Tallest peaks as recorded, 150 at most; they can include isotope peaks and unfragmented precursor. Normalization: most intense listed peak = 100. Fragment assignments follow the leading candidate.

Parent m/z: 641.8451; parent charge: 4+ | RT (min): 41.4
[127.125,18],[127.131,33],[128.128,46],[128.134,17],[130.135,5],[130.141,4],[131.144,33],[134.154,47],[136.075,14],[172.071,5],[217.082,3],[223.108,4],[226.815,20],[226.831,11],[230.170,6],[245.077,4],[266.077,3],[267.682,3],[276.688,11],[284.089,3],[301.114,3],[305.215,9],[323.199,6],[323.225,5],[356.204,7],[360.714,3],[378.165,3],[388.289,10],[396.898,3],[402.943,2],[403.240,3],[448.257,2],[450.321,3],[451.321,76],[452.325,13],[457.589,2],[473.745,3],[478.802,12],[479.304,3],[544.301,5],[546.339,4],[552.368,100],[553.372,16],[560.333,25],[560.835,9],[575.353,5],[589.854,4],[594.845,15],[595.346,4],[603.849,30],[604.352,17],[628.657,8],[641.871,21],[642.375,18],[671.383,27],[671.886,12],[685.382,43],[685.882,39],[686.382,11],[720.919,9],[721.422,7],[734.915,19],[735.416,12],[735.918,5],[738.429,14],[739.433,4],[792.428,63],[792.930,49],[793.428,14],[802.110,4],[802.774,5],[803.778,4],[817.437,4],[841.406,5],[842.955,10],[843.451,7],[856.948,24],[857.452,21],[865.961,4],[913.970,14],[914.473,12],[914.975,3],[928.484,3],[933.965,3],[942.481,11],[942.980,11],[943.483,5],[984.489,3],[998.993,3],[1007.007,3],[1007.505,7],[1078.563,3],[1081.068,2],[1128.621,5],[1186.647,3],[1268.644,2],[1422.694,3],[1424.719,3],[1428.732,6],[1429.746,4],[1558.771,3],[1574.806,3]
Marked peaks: 451.321 y1+ +K[TMTpro] | 552.368 y2+ +T | 276.688 y2++ | 738.429 y4+ +GE | 356.204 b3+ +AQR | 478.802 b6++ +PAK[TMTpro] | 560.333 b7++ +Y | 603.849 b8++ +S | 685.382 b9++ +Y | 734.915 b10++ +V | 792.428 b11++ +D | 856.948 b12++ +E | 913.970 b13++ +N | 942.481 b14++ +G | 628.657 b14+++ | 1007.007 b15++ +E | 267.682 y2-H2O++ | 360.714 y4-H2O++ | 594.845 b8-H2O++ | 933.965 b14-NH3++ | 172.071 int NG | 217.082 int DE-CO | 245.077 int DE | 301.114 int ENG | 378.165 int YVD | 136.075 imm. Y | 305.215 intact tag | 127.125 reporter ion | 127.131 reporter ion | 128.128 reporter ion | 128.134 reporter ion | 130.135 reporter ion | 130.141 reporter ion | 131.144 reporter ion | 134.154 reporter ion | 452.325 y1+ isotope | 479.304 b6++ isotope | 553.372 y2+ isotope | 560.835 b7++ isotope | 595.346 b8-H2O++ isotope | 604.352 b8++ isotope | 685.882 b9++ isotope | 686.382 b9++ 2nd isotope | 735.416 b10++ isotope | 735.918 b10++ 2nd isotope | 739.433 y4+ isotope | 792.930 b11++ isotope | 793.428 b11++ 2nd isotope | 857.452 b12++ isotope | 914.473 b13++ isotope | 914.975 b13++ 2nd isotope | 942.980 b14++ isotope | 943.483 b14++ 2nd isotope | 1007.505 b15++ isotope
Ranking:
- AQRPAK[TMTpro]YSYVDENGETK[TMTpro], secure, 99%
Modified residues: a TMTpro tag on K6 and a TMTpro tag on K17 | Calculated mass: 2563.3528 Da | Precursor error: -0.6 ppm | Intensity explained: 77% | Bond coverage: 12 of 16 | Measured neutral mass: 2563.351 Da | Order not fixed by the main ion series: A1-R3, P4-K6

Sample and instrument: The protein sample was treated with trypsin for digestion. MS used: Orbitrap Fusion Lumos.